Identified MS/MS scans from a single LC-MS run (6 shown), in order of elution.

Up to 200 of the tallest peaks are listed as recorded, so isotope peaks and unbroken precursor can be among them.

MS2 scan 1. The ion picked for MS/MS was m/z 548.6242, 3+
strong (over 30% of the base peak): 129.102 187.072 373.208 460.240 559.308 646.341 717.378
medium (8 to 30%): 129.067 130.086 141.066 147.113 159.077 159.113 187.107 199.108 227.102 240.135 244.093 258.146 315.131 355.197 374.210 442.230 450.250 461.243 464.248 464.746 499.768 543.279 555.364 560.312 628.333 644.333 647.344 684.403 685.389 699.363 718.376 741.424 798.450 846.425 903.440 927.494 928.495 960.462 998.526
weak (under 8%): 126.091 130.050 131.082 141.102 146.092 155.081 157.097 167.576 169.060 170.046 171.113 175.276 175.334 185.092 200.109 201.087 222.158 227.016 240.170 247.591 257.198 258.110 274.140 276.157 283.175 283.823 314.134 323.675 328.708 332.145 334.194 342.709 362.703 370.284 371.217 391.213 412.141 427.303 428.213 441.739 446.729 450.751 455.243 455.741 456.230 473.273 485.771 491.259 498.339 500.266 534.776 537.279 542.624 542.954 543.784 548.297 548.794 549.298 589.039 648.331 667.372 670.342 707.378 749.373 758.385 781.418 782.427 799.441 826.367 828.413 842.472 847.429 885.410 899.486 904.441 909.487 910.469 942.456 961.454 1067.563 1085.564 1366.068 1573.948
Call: KKLGAGEGGEASVSPEK, probability 99%
Matched peaks:
- 147.113: y1
- 276.157: y2
- 373.208: y3
- 187.107: y3++
- 460.240: y4
- 559.308: y5
- 646.341: y6
- 323.675: y6++
- 717.378: y7
- 846.425: y8
- 903.440: y9
- 960.462: y10
- 758.385: y16++
- 257.198: b2
- 129.102: b2++
- 370.284: b3
- 427.303: b4
- 498.339: b5
- 555.364: b6
- 684.403: b7
- 342.709: b7++
- 741.424: b8
- 371.217: b8++
- 798.450: b9
- 927.494: b10
- 464.248: b10++
- 998.526: b11
- 499.768: b11++
- 1085.564: b12
- 543.279: b12++
- 749.373: b16++
- 130.086: y1-NH3
- 258.146: y2-H2O
- 355.197: y3-H2O
- 442.230: y4-H2O
- 628.333: y6-H2O
- 699.363: y7-H2O
- 828.413: y8-H2O
- 942.456: y10-H2O
- 240.170: b2-NH3
- 667.372: b7-NH3
- 334.194: b7-NH3++
- 362.703: b8-NH3++
- 781.418: b9-NH3
- 391.213: b9-NH3++
- 909.487: b10-H2O
- 910.469: b10-NH3
- 455.243: b10-H2O++
- 491.259: b11-NH3++
- 534.776: b12-NH3++
- 542.624: parent-H2O+++
- 129.067: internal GA
- 131.082: internal AS-CO
- 141.066: internal AS-H2O
- 157.097: internal SP-CO
- 159.077: internal AS
- 169.060: internal GE-H2O
- 171.113: internal LG
- 185.092: internal SP
- 187.072: internal GE
- 199.108: internal PE-CO
- 201.087: internal EA
- 227.102: internal PE
- 244.093: internal GEG
- 258.110: internal AGE
- 274.140: internal SVS
- 314.134: internal SPE
- 315.131: internal GAGE
- 374.210: y3 isotope
- 455.741: b10-H2O++ isotope
- 461.243: y4 isotope
- 464.746: b10++ isotope
- 500.266: b11++ isotope
- 542.954: parent-H2O+++ isotope
- 543.784: b12++ isotope
- 560.312: y5 isotope
- 647.344: y6 isotope
- 718.376: y7 isotope
- 782.427: b9-NH3 isotope
- 847.429: y8 isotope
- 904.441: y9 isotope
- 928.495: b10 isotope

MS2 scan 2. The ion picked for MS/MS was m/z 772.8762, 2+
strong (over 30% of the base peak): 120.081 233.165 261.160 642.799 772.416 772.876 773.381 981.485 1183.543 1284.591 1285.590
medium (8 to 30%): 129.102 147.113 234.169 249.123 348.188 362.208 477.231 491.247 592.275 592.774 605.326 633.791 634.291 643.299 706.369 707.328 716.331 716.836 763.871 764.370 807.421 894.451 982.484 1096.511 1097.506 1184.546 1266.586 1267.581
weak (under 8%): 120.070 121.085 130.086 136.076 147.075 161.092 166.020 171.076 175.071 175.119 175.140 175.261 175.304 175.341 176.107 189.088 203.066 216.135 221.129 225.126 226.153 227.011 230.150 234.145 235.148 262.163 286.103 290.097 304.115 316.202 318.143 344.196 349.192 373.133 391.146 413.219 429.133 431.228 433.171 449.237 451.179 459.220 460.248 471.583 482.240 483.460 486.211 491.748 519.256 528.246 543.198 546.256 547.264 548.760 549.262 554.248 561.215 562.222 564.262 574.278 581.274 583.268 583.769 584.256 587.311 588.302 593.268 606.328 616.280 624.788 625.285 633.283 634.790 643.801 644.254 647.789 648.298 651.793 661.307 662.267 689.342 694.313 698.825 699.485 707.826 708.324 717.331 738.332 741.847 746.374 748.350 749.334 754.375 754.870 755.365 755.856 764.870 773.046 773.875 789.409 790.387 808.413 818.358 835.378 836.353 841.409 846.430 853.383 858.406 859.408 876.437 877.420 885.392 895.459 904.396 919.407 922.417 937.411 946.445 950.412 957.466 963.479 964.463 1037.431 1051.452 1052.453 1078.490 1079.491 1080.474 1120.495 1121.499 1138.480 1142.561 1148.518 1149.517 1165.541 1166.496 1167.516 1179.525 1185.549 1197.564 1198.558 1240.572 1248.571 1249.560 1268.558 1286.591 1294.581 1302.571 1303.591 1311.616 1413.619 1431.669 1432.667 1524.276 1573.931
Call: LFTSDSSTTKENSK, probability 99%
Matched peaks:
- 147.113: y1
- 234.145: y2
- 348.188: y3
- 477.231: y4
- 605.326: y5
- 706.369: y6
- 807.421: y7
- 894.451: y8
- 981.485: y9
- 491.247: y9++
- 1096.511: y10
- 548.760: y10++
- 1183.543: y11
- 592.275: y11++
- 1284.591: y12
- 642.799: y12++
- 1431.669: y13
- 716.331: y13++
- 261.160: b2
- 362.208: b3
- 449.237: b4
- 564.262: b5
- 738.332: b7
- 1197.564: b11
- 1311.616: b12
- 129.102: y1-H2O
- 130.086: y1-NH3
- 216.135: y2-H2O
- 459.220: y4-H2O
- 587.311: y5-H2O
- 588.302: y5-NH3
- 689.342: y6-NH3
- 789.409: y7-H2O
- 790.387: y7-NH3
- 876.437: y8-H2O
- 877.420: y8-NH3
- 963.479: y9-H2O
- 964.463: y9-NH3
- 482.240: y9-H2O++
- 1079.491: y10-NH3
- 1165.541: y11-H2O
- 583.268: y11-H2O++
- 1266.586: y12-H2O
- 633.791: y12-H2O++
- 707.328: y13-H2O++
- 344.196: b3-H2O
- 431.228: b4-H2O
- 546.256: b5-H2O
- 633.283: b6-H2O
- 922.417: b9-H2O
- 1294.581: b12-NH3
- 647.789: b12-NH3++
- 233.165: a2
- 763.871: parent-H2O++
- 772.876: parent++
- 147.075: internal SS-CO
- 161.092: internal TS-CO
- 171.076: internal TS-H2O
- 175.071: internal SS
- 189.088: internal TS
- 203.066: internal SD
- 221.129: internal FT-CO
- 230.150: internal TK
- 249.123: internal FT
- 286.103: internal TSD-H2O
- 290.097: internal SDS
- 304.115: internal TSD
- 391.146: internal TSDS
- 451.179: internal FTSD
- 120.081: imm F
- 121.085: imm F isotope
- 234.169: a2 isotope
- 235.148: y2 isotope
- 262.163: b2 isotope
- 349.192: y3 isotope
- 491.748: y9++ isotope
- 547.264: b5-H2O isotope
- 549.262: y10++ isotope
- 583.769: y11-H2O++ isotope
- 592.774: y11++ isotope
- 606.328: y5 isotope
- 634.291: y12-H2O++ isotope
- 634.790: y12-H2O++ 2nd isotope
- 643.299: y12++ isotope
- 643.801: y12++ 2nd isotope
- 707.826: y13-H2O++ isotope
- 708.324: y13-H2O++ 2nd isotope
- 716.836: y13++ isotope
- 717.331: y13++ 2nd isotope
- 764.370: parent-H2O++ isotope
- 764.870: parent-H2O++ 2nd isotope
- 773.381: parent++ isotope
- 895.459: y8 isotope
- 982.484: y9 isotope
- 1097.506: y10 isotope
- 1184.546: y11 isotope
- 1185.549: y11 2nd isotope
- 1198.558: b11 isotope
- 1267.581: y12-H2O isotope
- 1285.590: y12 isotope
- 1286.591: y12 2nd isotope
- 1432.667: y13 isotope

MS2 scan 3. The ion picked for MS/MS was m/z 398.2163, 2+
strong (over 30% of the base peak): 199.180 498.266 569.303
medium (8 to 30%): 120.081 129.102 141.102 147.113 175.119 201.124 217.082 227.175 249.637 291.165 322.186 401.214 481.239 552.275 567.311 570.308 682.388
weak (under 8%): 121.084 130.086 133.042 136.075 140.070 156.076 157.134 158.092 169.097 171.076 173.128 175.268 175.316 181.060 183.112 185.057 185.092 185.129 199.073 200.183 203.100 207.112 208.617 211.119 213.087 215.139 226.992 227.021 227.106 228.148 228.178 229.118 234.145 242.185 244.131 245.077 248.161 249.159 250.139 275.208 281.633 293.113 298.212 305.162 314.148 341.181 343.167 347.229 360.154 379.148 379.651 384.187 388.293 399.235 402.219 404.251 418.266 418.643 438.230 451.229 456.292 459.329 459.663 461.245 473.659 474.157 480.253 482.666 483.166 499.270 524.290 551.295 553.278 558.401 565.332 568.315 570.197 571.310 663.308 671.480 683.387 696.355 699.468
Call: VEYLGSK, probability 90%
Matched peaks:
- 147.113: y1
- 234.145: y2
- 291.165: y3
- 404.251: y4
- 567.311: y5
- 696.355: y6
- 229.118: b2
- 129.102: y1-H2O
- 130.086: y1-NH3
- 201.124: a2
- 136.075: imm Y
- 568.315: y5 isotope

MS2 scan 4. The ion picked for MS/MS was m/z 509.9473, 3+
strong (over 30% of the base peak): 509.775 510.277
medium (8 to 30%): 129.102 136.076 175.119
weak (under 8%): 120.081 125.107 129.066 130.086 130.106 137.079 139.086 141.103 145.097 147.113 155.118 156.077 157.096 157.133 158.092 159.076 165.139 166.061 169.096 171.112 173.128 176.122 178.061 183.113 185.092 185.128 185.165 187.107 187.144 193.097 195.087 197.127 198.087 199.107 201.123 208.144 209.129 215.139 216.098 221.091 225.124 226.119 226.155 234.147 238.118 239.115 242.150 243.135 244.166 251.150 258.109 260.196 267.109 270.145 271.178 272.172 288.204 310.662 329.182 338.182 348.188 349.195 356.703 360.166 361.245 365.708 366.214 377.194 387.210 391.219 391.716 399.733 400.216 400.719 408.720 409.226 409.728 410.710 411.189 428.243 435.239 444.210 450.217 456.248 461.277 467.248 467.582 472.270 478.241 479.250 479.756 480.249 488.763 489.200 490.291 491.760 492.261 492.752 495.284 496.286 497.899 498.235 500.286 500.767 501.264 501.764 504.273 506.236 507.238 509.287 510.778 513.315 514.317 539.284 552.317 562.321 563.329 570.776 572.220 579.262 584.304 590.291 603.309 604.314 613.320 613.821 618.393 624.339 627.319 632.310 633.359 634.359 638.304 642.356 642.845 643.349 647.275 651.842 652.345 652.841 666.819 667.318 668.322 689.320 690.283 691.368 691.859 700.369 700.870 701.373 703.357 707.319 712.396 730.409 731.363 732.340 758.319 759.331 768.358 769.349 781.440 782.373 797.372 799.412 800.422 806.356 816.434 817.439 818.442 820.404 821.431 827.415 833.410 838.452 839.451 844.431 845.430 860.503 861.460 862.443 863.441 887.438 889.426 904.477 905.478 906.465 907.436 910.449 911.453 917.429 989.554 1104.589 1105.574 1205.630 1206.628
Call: KPPTDEELKETIK, probability 90%
Matched peaks:
- 147.113: y1
- 260.196: y2
- 361.245: y3
- 490.291: y4
- 618.393: y5
- 860.503: y7
- 989.554: y8
- 495.284: y8++
- 1104.589: y9
- 1205.630: y10
- 603.309: y10++
- 651.842: y11++
- 700.369: y12++
- 467.248: y12+++
- 226.155: b2
- 539.284: b5
- 270.145: b5++
- 797.372: b7
- 910.449: b8
- 584.304: b10++
- 691.368: b12++
- 129.102: y1-H2O
- 130.086: y1-NH3
- 472.270: y4-H2O
- 642.845: y11-H2O++
- 691.859: y12-NH3++
- 208.144: b2-H2O
- 209.129: b2-NH3
- 504.273: parent-NH3+++
- 130.106: y1-H2O isotope
- 467.582: y12+++ isotope
- 652.345: y11++ isotope
- 652.841: y11++ 2nd isotope
- 700.870: y12++ isotope
- 701.373: y12++ 2nd isotope
- 911.453: b8 isotope
- 1206.628: y10 isotope
Probably co-isolated: LSLQESESK (2+), giving b2 201.123, y2 234.147, y4 450.217, y5 579.262, y6 707.319, y7 820.404, y8 907.436

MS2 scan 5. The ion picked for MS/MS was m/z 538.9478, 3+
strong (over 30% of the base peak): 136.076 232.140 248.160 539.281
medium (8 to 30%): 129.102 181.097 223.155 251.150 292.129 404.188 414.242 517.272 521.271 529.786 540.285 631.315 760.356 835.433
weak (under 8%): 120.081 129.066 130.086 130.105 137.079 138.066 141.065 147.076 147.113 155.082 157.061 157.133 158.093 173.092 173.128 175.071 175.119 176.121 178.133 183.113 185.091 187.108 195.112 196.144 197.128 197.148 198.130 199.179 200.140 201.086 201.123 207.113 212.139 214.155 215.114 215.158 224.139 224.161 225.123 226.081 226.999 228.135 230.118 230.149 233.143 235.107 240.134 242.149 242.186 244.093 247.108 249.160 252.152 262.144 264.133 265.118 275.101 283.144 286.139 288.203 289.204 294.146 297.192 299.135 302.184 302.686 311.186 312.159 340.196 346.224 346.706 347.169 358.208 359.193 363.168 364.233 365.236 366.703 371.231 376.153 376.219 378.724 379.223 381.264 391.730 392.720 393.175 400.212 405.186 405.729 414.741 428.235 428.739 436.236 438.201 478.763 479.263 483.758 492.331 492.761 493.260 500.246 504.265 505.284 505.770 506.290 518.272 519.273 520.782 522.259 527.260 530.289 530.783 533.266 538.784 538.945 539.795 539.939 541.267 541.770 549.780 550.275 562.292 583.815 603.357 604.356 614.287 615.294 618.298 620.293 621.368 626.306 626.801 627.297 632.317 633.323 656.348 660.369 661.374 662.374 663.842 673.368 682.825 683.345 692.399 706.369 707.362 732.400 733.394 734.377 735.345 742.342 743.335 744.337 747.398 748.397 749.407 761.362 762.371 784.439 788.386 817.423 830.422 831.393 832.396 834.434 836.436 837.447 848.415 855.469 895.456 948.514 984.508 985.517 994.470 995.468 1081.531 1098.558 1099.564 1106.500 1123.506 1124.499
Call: HIIKEYAENIGDGR, probability 99%
Matched peaks:
- 175.119: y1
- 232.140: y2
- 347.169: y3
- 404.188: y4
- 517.272: y5
- 631.315: y6
- 760.356: y7
- 831.393: y8
- 994.470: y9
- 1123.506: y10
- 626.306: y11++
- 493.260: y13+++
- 251.150: b2
- 364.233: b3
- 492.331: b4
- 621.368: b5
- 311.186: b5++
- 784.439: b6
- 392.720: b6++
- 855.469: b7
- 428.235: b7++
- 984.508: b8
- 492.761: b8++
- 1098.558: b9
- 549.780: b9++
- 158.093: y1-NH3
- 215.114: y2-NH3
- 500.246: y5-NH3
- 614.287: y6-NH3
- 742.342: y7-H2O
- 743.335: y7-NH3
- 346.224: b3-H2O
- 603.357: b5-H2O
- 302.184: b5-H2O++
- 483.758: b8-H2O++
- 1081.531: b9-NH3
- 541.267: b9-NH3++
- 683.345: b12-H2O++
- 223.155: a2
- 533.266: parent-NH3+++
- 538.945: parent+++
- 173.092: internal AE-CO
- 200.140: internal NI-CO
- 201.086: internal AE
- 207.113: internal YA-CO
- 226.081: internal EN-H2O
- 228.135: internal NI
- 235.107: internal YA
- 242.186: internal IK
- 244.093: internal EN
- 286.139: internal IGD
- 371.231: internal IKE
- 136.076: imm Y
- 137.079: imm Y isotope
- 176.121: y1 isotope
- 224.161: a2 isotope
- 233.143: y2 isotope
- 252.152: b2 isotope
- 302.686: b5-H2O++ isotope
- 365.236: b3 isotope
- 428.739: b7++ isotope
- 518.272: y5 isotope
- 519.273: y5 2nd isotope
- 541.770: b9-NH3++ isotope
- 604.356: b5-H2O isotope
- 615.294: y6-NH3 isotope
- 632.317: y6 isotope
- 633.323: y6 2nd isotope
- 744.337: y7-NH3 isotope
- 761.362: y7 isotope
- 762.371: y7 2nd isotope
- 832.396: y8 isotope
- 985.517: b8 isotope
- 995.468: y9 isotope
- 1099.564: b9 isotope

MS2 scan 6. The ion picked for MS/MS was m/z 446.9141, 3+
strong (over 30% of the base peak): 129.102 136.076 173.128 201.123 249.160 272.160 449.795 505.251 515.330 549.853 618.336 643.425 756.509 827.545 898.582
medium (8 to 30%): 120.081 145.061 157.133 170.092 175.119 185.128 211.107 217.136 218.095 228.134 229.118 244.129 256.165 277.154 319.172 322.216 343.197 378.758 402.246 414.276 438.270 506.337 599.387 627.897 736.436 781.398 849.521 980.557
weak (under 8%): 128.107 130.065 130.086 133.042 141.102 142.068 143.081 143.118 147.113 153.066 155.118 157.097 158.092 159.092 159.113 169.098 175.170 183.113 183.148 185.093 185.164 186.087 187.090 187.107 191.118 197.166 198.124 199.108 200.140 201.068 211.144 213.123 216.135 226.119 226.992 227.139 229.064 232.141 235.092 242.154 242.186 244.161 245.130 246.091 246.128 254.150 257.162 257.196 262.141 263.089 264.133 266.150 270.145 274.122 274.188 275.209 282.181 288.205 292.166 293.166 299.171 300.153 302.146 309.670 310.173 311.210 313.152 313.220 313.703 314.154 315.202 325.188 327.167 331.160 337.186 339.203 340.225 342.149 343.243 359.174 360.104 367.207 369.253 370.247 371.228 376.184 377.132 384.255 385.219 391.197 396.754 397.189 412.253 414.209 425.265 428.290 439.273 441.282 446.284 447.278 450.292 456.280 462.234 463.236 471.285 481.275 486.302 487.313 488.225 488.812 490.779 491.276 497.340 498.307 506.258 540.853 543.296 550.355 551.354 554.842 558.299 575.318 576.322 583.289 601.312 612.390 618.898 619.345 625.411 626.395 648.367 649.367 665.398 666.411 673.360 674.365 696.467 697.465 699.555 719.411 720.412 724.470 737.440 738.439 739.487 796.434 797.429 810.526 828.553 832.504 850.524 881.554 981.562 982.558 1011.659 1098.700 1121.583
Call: INMMLANLYKK, probability 90%
Matched peaks:
- 147.113: y1
- 275.209: y2
- 438.270: y3
- 551.354: y4
- 665.398: y5
- 736.436: y6
- 849.521: y7
- 425.265: y7++
- 980.557: y8
- 490.779: y8++
- 228.134: b2
- 359.174: b3
- 129.102: y1-H2O
- 130.086: y1-NH3
- 257.196: y2-H2O
- 648.367: y5-NH3
- 719.411: y6-NH3
- 211.107: b2-NH3
- 342.149: b3-NH3
- 200.140: a2
- 136.076: imm Y
- 439.273: y3 isotope
- 720.412: y6-NH3 isotope
- 737.440: y6 isotope
- 738.439: y6 2nd isotope
- 850.524: y7 isotope
- 981.562: y8 isotope
- 982.558: y8 2nd isotope

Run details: The sample was prepared from Homo sapiens. Protease used: trypsin. Instrument = Orbitrap Exploris 480; fragmentation = HCD.